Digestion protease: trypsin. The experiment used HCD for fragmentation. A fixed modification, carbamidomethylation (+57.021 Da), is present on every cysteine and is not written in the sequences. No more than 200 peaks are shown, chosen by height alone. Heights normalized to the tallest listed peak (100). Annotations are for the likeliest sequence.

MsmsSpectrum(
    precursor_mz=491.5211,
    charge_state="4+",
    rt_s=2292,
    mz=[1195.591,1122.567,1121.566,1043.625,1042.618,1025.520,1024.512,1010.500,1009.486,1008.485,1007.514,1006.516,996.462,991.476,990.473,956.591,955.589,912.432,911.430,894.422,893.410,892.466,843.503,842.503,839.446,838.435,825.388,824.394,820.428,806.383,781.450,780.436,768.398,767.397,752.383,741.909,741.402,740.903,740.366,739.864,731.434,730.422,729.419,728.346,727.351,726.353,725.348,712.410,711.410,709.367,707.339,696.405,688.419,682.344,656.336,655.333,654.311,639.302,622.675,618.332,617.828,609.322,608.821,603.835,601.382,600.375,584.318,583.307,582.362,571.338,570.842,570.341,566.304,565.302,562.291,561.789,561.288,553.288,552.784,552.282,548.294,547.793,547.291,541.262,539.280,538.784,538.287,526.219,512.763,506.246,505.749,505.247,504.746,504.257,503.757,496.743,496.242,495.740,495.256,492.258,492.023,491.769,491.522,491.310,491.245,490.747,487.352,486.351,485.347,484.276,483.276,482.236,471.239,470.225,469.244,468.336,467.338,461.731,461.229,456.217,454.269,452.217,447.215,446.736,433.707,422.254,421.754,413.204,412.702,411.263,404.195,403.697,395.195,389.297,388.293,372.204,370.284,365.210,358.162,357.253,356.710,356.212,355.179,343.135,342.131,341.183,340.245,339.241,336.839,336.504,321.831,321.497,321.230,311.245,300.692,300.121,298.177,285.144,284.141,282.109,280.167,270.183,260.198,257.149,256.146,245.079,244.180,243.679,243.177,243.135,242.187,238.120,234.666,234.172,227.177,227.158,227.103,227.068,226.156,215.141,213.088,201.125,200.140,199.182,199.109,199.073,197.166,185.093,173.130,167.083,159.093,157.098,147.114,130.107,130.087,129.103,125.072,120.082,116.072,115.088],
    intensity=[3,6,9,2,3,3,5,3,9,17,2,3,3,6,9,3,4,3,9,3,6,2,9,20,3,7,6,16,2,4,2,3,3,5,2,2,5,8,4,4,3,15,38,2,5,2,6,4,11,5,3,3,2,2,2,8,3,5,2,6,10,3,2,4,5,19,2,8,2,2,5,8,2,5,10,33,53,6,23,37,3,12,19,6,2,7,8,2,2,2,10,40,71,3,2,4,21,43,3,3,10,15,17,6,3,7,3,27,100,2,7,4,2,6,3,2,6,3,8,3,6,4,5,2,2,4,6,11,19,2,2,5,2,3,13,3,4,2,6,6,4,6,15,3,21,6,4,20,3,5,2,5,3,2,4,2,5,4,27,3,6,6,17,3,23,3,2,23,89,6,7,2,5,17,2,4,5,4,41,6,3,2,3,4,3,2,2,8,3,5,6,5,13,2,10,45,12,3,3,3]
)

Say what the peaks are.
y1 147.11, y2 260.20, y3 388.29, y4 485.35, y4^2+ 243.18, y5 600.38, y5^2+ 300.69, y6 729.42, y6^2+ 365.21, y7 842.50, y7^2+ 421.75, y8 955.59, y9 1042.62, y10^2+ 570.34, y13^2+ 740.90, y16^3+ 622.68, b2 284.14, b3 355.18, b4 483.28, b6 709.37, b7 824.39, b7^2+ 412.70, b8^2+ 461.23, b9 1008.49, b9^2+ 504.75, b10 1121.57, b10^2+ 561.29, b11^2+ 617.83, b13^2+ 739.86, y1-H2O 129.10, y1-NH3 130.09, y2-H2O 242.19, y3-H2O 370.28, y4-H2O 467.34, y4-NH3^2+ 234.67, y5-H2O 582.36, y6-H2O 711.41, b7-H2O 806.38, b7-H2O^2+ 403.70, b9-H2O 990.47, b9-H2O^2+ 495.74, b10-H2O^2+ 552.28, b11-H2O^2+ 608.82, b11-NH3^2+ 609.32, a2 256.15, parent^4+ 491.52, int. PS-CO 157.10, int. PS-H2O 167.08, int. SL-CO 173.13, int. PS 185.09, int. PE-CO 199.11, int. LL-CO 199.18, int. AK 200.14, int. SL 201.13, int. DP 213.09, int. LE-CO 215.14, int. KP 226.16, int. ED-H2O 227.07, int. PE 227.10, int. LL 227.18, int. LE 243.14, int. ED 245.08, int. PSL-H2O 280.17, int. DPS-H2O 282.11, int. PSL 298.18, int. DPS 300.12, int. PKI 339.24, int. DPK 341.18, int. PED 342.13, int. LED 358.16, int. PSLL 411.26, int. DPSL 413.20, int. DPKI 454.27, int. KPED 470.23, int. PEDPS 526.22, int. PEDPSL 639.30, int. PSLLED 655.33, imm(W) 159.09, y1-H2O M+1 130.11, int. KP M+1 227.16, y4^2+ M+1 243.68, y4^2+ M+2 244.18, a2 M+1 257.15, b2 M+1 285.14, int. PKI M+1 340.25, int. PED M+1 343.14, y3 M+1 389.30, b7-H2O^2+ M+1 404.20, y7^2+ M+1 422.25, b8^2+ M+1 461.73, b4 M+1 484.28, y4 M+1 486.35, y4 M+2 487.35, parent^4+ M+1 491.77, parent^4+ M+2 492.02, b9-H2O^2+ M+1 496.24, b9-H2O^2+ M+2 496.74, b9^2+ M+1 505.25, b9^2+ M+2 505.75, b9^2+ M+3 506.25, b10-H2O^2+ M+1 552.78, b10-H2O^2+ M+2 553.29, b10^2+ M+1 561.79, b10^2+ M+2 562.29, y10^2+ M+1 570.84, y5 M+1 601.38, b11^2+ M+1 618.33, int. PSLLED M+1 656.34, y6-H2O M+1 712.41, y6 M+1 730.42, b13^2+ M+1 740.37, y13^2+ M+1 741.40, y13^2+ M+2 741.91, y7 M+1 843.50, y8 M+1 956.59, b9-H2O M+1 991.48, b9 M+1 1009.49, y9 M+1 1043.63, b10 M+1 1122.57

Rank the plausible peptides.
PWAKPEDPSLLEDPKIK - very strong, 99%